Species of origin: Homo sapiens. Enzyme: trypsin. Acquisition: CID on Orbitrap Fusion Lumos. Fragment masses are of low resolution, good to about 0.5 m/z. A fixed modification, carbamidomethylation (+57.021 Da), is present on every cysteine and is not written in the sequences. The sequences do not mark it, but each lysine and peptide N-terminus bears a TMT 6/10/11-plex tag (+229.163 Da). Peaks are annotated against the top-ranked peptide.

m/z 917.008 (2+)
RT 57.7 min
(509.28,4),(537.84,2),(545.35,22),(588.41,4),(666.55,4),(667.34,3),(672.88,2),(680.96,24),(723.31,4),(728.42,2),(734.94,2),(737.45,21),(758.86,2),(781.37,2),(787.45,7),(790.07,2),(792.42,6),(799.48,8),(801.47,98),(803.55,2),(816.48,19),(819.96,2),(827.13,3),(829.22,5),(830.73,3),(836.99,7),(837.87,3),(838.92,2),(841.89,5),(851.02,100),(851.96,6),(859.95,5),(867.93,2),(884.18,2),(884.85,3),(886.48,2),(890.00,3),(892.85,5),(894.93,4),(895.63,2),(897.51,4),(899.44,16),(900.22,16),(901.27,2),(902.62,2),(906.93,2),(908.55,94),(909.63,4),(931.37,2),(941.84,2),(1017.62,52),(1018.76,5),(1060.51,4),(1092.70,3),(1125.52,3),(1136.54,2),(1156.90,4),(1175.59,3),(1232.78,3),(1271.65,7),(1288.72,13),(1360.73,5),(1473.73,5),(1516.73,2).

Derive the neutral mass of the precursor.
In daltons, 1832.001, from (m/z − 1.00728) × 2.

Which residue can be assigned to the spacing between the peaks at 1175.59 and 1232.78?
A residue mass of 57.02, that of glycine (G), matches the observed gap of 57.19.

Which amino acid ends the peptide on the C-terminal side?
It is asparagine (N).

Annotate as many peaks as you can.
816.48: y8
931.37: y9
1288.72: y10
545.35: b3
902.62: b4
1017.62: b5
1175.59: b7
1232.78: b8
1360.73: b9
680.96: b9^2
1473.73: b10
737.45: b10^2
801.47: b11^2
851.02: b12^2
799.48: y8-NH3
1271.65: y10-NH3
1018.76: b5 isotope

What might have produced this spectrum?
SLDKDGTGQIQVN, 99%